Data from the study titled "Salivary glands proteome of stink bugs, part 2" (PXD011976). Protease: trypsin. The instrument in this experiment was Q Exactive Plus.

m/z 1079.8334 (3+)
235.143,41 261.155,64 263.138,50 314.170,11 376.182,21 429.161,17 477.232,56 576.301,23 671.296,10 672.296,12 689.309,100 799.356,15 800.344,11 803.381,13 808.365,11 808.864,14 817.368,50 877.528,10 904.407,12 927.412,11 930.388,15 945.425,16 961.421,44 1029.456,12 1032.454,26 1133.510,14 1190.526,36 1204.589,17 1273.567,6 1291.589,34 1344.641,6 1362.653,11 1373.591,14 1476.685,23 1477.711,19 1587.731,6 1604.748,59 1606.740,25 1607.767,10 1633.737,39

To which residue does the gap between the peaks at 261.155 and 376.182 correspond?
The match is asparagine (N) with deamidation: gap 115.027, residue mass 115.027.

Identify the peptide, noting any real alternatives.
VYVDVVFNHMSANQPSGTTGTAGSQPDTN(deam)NK, 90% or VYVDVVFNHMSANQPSGTTGTAGSQPDTNN(deam)K, 5%
The peaks do not settle the modification site.

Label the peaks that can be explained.
- y6, 689.309
- y2, 261.155
- b14, 1604.748
- b4, 477.232
- b2, 263.138
- y7, 817.368
- y9, 961.421
- a2, 235.143
- y17, 1633.737
- y12, 1190.526
- y10, 1032.454
- b13, 1476.685
- b5, 576.301
- y3, 376.182
- b10, 1204.589
- internal-PDTN(deam), 429.161
- y7-H2O, 799.356
- y11, 1133.510
- y17-NH3++, 808.864
- y8, 904.407
- y17-H2O++, 808.365
- internal-VDV, 314.170
- b12, 1362.653
- y7-NH3, 800.344
- y6-H2O, 671.296
- y13-H2O, 1273.567
- b12-H2O, 1344.641
- b14-NH3, 1587.731

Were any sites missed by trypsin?
Missed sites: 0.

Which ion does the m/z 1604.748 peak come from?
m/z 1604.748 represents b14, namely the first 14 residues (VYVDVVFNHMSANQ), charge 1+.

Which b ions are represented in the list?
b2, b4, b5, b10, b12, b13 and b14.

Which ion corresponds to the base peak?
The peak at m/z 689.309 belongs to y6, i.e. the last 6 residues (PDTNNK), charge 1+.